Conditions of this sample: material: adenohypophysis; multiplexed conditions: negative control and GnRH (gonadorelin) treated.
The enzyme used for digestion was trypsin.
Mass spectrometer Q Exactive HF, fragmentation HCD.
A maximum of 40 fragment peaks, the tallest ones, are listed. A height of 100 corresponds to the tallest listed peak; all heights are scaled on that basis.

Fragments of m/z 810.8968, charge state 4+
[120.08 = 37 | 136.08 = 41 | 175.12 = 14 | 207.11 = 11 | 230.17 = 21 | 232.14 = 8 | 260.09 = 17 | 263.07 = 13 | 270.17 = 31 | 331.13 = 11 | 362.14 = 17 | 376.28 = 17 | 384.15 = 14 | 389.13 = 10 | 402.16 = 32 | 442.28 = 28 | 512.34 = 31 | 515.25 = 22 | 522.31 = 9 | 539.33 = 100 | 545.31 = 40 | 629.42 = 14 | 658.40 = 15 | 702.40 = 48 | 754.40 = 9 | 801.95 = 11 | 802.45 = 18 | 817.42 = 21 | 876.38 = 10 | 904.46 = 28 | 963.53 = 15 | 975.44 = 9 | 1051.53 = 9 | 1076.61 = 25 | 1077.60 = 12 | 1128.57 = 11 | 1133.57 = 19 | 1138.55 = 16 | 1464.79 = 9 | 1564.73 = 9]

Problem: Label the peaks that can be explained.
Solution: 175.12 is y(1), 232.14 is y(2), 442.28 is y(4), 539.33 is y(5), 270.17 is y(5)(2+), 702.40 is y(6), 817.42 is y(7), 904.46 is y(8), 1051.53 is y(9), 1138.55 is y(10), 1133.57 is y(18)(2+), 260.09 is b(3), 331.13 is b(4), 402.16 is b(5), 515.25 is b(6), 876.38 is b(9), 975.44 is b(10), 522.31 is y(5)-NH3, 384.15 is b(5)-H2O, 263.07 is internal DM[Oxidation], 362.14 is internal VDM[Oxidation], 389.13 is internal PMC[Carbamidomethyl], 512.34 is internal PGK[TMT6plex], 120.08 is imm F, 136.08 is imm Y, 230.17 is whole tag

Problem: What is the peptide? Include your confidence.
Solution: SGDAAIVDM[Oxidation]VPGK[TMT6plex]PMC[Carbamidomethyl]VESFSDYPPLGR (prob. 0.98)